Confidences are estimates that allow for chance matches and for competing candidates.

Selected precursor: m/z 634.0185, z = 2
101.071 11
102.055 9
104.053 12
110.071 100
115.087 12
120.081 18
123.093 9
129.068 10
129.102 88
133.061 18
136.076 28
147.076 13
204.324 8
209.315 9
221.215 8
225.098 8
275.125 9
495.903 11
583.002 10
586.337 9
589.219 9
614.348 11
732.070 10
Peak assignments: no assignments
Suggested sequence: no reliable match
Observed mass: 1266.022 Da

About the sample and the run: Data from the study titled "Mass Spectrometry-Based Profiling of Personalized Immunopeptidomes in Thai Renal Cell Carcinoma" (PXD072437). This one is from Homo sapiens. Experimental condition: material: kidney tumour tissue; clinical group: renal cell carcinoma; extract: HLA class I immunopeptides (W6/32 immunoprecipitation); fraction: 4. Prep note: protease digestion skipped. Instrument | Q Exactive HF.